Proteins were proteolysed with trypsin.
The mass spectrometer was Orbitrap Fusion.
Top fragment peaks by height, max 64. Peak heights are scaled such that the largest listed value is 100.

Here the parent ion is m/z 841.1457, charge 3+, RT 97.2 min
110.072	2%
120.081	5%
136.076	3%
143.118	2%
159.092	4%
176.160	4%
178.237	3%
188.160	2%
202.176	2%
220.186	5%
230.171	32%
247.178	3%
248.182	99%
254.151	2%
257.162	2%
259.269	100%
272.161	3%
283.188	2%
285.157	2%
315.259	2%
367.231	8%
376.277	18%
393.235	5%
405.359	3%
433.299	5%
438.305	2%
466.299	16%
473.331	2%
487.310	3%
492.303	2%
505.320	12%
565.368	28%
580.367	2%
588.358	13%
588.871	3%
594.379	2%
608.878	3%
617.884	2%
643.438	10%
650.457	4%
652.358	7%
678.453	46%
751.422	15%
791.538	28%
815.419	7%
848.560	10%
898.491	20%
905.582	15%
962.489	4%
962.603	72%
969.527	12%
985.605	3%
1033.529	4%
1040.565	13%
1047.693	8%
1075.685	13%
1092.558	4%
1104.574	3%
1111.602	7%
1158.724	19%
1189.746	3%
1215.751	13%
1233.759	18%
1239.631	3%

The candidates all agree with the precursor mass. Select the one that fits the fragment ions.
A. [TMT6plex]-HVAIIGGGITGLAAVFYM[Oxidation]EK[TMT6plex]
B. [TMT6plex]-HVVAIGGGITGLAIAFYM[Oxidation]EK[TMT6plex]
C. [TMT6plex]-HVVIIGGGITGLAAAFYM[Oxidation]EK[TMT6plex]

Result: C, [TMT6plex]-HVVIIGGGITGLAAAFYM[Oxidation]EK[TMT6plex]. The number of matched b and y ions is 7 for A, 10 for B and 19 for C.

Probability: 0.99
Ion assignments:
- Imm-H, 110.072
- Imm-F, 120.081
- Imm-Y, 136.076
- whole tag, 230.171
- internal GIT-H2O, 254.151
- internal GIT, 272.161
- b3^2, 283.188
- internal IGGG, 285.157
- b1, 367.231
- y1, 376.277
- a2, 438.305
- b2, 466.299
- y2-H2O, 487.310
- y2, 505.320
- b3, 565.368
- y3-CH4SO, 588.358
- b10^2, 588.871
- a4, 650.457
- y3, 652.358
- b4, 678.453
- y4-CH4SO, 751.422
- b5, 791.538
- y4, 815.419
- b6, 848.560
- y5-CH4SO, 898.491
- b7, 905.582
- y5, 962.489
- b8, 962.603
- y6-CH4SO, 969.527
- y6, 1033.529
- y7-CH4SO, 1040.565
- a9, 1047.693
- b9, 1075.685
- y7, 1104.574
- y8-CH4SO, 1111.602
- b10-H2O, 1158.724
- b11-H2O, 1215.751
- b11, 1233.759